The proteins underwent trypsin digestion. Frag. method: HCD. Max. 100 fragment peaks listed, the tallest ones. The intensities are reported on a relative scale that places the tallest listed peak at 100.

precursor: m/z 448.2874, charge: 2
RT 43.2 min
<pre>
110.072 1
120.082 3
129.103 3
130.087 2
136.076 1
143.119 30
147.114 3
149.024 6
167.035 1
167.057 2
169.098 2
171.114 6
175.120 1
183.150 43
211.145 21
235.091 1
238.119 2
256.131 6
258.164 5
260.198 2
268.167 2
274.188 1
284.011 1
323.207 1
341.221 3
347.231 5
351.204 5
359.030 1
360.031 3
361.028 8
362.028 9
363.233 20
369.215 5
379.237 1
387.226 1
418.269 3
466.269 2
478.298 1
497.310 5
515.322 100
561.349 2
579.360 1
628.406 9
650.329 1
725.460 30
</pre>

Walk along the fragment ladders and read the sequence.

From precursor m/z 448.2874 and charge 2+, the neutral mass comes to 894.560 Da.

y ions, from the C-terminus, starting at water plus a proton (19.018):
y1 147.114: +128.096 = K
y2 260.198: +113.084 = L/I
y3 347.231: +87.033 = S
y4 418.269: +71.038 = A
y5 515.322: +97.053 = P
y6 628.406: +113.084 = L/I
y7 725.460: +97.054 = P
MH+ minus the last y ion: 170.11 = possibly A + V, or G + L/I

From a start of one proton (1.007), the b ions read from the N-terminal end:
b2 171.114: +170.107 = possibly A + V, or G + L/I
b3 268.167: +97.053 = P

Reading, N- to C-terminus: <gap 170.107>PLPASLK (unresolved stretches are given as masses). Leu and Ile weigh the same, so both are written L.

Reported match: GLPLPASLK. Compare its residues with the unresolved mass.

GL weighs 170.106, for the gap of 170.107.
Calculated mass 894.554 Da; observed 894.560 Da.

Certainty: confident, 99%
Labelled peaks: 129.103 is y1-H2O, 130.087 is y1-NH3, 143.119 is a2, 147.114 is y1, 169.098 is internal PA, 171.114 is b2, 183.150 is internal LP-CO, 211.145 is internal LP, 238.119 is internal PAS-H2O, 256.131 is internal PAS, 258.164 is y5++, 260.198 is y2, 268.167 is b3, 347.231 is y3, 363.233 is y7++, 369.215 is internal LPAS, 379.237 is internal PLPA, 418.269 is y4, 466.269 is internal PLPAS, 497.310 is y5-H2O, 515.322 is y5, 628.406 is y6, 725.460 is y7